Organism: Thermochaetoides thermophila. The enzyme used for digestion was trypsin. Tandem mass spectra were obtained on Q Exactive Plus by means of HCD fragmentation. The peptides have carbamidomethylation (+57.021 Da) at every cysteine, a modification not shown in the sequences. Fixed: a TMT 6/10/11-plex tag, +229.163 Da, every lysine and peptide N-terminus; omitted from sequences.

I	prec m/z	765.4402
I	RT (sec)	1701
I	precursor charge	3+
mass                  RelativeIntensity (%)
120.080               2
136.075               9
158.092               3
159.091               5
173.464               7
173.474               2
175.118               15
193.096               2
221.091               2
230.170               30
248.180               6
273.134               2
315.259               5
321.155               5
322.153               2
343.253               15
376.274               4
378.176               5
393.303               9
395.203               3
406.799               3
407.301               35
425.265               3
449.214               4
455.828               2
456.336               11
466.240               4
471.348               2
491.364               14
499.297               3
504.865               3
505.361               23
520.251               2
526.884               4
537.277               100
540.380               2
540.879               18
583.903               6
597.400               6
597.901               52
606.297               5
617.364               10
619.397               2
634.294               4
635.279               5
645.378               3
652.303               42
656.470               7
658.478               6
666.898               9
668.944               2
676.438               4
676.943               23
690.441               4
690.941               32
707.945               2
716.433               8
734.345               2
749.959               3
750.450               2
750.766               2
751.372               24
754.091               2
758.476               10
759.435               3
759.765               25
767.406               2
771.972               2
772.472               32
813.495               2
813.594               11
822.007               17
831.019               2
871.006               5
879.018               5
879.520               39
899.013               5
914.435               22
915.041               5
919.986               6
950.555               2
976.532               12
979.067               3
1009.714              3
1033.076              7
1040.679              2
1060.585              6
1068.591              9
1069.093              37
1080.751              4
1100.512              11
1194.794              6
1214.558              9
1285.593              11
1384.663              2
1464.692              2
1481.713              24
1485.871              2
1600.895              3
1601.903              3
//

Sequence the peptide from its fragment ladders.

The precursor, m/z 765.4402 with charge state 3+, has neutral mass 2293.299 Da.

y series, read from the C-terminus, starting from water plus a proton (19.018):
y1 175.118: +156.100 = R
y3 395.203: +220.085 = perhaps G + Y (order unknown)
y4 466.240: +71.037 = A
y5 537.277: +71.037 = A
y6 652.303: +115.026 = tentatively D
y7 751.372: +99.069 = V
y8 914.435: +163.063 = Y
y9 1100.512: +186.077 = W
y10 1214.558: +114.046 = N
y11 1285.593: +71.035 = A
y12 1384.663: +99.070 = V
y13 1481.713: +97.050 = P
Subtracting the last y ion from MH+: 812.59 = a gap that this step does not resolve

b series, read from the N-terminus, starting from a proton (1.007):
b1 343.253: +342.246 = L/I with the terminal +229.16
b2 456.336: +113.083 = L/I
b3 813.594: +357.258 = K(+229.16)
b5 1009.714: +196.120 = perhaps P + V (order unknown)
b6 1080.751: +71.037 = A
b7 1194.794: +114.043 = N

That gives LLKPVANWYV(115.026 Da)AA(220.085 Da)R; these steps do not settle the rest. Each L may be isoleucine.

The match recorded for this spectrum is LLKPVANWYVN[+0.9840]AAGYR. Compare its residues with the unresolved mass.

115.026 = N[+0.9840] (calculated 115.027)
220.085 = GY (calculated 220.085)
The peptide's calculated mass is 2293.299 Da.

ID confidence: secure, 99%
Identified fragments:
136.075  Y immonium
158.092  y1-NH3
159.091  W immonium
175.118  y1
193.096  internal GY-CO
221.091  internal GY
230.170  intact tag
315.259  a1
321.155  y2-NH3
343.253  b1
378.176  y3-NH3
395.203  y3
407.301  b3^2
449.214  y4-NH3
455.828  b4^2
456.336  b2
466.240  y4
471.348  internal LK
505.361  b5^2
520.251  y5-NH3
537.277  y5
540.879  b6^2
597.901  b7^2
635.279  y6-NH3
652.303  y6
690.941  b8^2
734.345  y7-NH3
751.372  y7
759.435  p-H2O^3
759.765  p-NH3^3
772.472  b9^2
813.495  b10-NH3^2
813.594  b3
822.007  b10^2
871.006  b11-NH3^2
879.520  b11^2
914.435  y8
915.041  b12^2
919.986  y14^2
950.555  b13^2
976.532  y15^2
979.067  b14^2
1009.714  b5
1080.751  b6
1100.512  y9
1194.794  b7
1214.558  y10
1285.593  y11
1384.663  y12
1464.692  y13-NH3
1481.713  y13